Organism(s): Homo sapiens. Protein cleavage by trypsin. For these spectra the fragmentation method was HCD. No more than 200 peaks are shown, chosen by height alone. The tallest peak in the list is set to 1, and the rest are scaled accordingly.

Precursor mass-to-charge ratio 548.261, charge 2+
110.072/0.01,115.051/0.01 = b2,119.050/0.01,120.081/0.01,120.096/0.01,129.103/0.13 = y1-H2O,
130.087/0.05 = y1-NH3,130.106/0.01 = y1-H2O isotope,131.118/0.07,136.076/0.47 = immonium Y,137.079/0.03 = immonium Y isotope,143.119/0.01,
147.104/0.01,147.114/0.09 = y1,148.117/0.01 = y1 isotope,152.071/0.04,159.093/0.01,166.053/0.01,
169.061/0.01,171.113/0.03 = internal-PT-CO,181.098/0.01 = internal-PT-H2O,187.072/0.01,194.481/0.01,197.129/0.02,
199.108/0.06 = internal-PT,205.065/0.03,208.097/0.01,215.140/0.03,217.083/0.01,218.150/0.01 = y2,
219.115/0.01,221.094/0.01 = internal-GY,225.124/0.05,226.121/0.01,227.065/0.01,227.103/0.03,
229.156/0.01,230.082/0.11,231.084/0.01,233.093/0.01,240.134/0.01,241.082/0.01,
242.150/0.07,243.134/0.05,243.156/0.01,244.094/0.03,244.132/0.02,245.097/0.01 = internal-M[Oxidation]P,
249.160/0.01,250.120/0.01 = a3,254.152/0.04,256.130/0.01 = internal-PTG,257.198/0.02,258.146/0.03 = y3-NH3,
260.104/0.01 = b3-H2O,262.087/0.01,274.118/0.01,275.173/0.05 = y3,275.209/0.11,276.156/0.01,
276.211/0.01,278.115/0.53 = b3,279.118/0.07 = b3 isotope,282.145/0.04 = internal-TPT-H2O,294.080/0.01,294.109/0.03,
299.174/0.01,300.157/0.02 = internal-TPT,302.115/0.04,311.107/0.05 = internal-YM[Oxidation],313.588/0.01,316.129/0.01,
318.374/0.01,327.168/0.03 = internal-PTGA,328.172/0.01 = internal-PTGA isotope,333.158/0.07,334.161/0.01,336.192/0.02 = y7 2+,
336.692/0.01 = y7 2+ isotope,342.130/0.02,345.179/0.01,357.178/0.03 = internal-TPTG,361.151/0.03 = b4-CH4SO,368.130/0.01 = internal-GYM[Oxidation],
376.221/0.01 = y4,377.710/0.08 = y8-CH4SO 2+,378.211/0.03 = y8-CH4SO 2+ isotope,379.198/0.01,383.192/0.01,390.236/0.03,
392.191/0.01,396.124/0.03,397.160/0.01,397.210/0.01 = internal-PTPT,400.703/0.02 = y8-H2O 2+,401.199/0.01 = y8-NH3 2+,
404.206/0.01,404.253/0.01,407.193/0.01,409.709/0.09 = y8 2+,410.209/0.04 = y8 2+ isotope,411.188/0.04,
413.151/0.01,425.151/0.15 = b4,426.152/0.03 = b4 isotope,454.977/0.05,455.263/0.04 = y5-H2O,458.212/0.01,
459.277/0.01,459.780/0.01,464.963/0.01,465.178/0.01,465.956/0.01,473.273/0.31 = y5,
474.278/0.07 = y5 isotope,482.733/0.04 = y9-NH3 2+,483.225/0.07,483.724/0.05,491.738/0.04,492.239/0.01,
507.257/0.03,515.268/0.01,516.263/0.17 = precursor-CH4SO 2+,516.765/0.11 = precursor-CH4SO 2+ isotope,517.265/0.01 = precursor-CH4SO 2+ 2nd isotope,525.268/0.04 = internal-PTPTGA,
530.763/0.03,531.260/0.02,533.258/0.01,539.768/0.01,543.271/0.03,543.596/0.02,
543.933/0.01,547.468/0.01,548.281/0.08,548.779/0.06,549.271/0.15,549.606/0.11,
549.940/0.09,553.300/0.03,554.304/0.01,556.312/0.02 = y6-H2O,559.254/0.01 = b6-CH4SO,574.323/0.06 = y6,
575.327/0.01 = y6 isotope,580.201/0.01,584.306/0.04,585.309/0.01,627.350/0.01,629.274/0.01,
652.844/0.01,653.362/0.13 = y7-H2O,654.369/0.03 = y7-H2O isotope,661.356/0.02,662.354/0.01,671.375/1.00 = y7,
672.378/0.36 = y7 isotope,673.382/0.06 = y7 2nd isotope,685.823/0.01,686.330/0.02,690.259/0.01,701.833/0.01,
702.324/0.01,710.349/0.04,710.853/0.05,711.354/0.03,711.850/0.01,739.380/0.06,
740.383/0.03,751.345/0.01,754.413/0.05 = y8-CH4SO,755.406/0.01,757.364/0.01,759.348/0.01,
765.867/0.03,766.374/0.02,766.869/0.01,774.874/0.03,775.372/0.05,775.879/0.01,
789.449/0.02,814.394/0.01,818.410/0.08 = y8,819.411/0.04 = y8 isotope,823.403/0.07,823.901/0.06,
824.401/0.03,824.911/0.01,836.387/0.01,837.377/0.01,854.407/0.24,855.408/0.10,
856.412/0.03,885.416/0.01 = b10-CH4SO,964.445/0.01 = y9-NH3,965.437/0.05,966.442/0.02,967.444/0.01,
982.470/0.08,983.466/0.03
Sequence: GGYM[Oxidation]PTPTGAK
Match probability: 99%
Modified residues: oxidation on M4
Formula: C47H74N12O16S
Monoisotopic mass: 1094.5066 Da
Matched intensity: 58%
Protein's organism: Homo sapiens
Observed mass: 1094.507 Da
Residues whose order the peaks leave open: none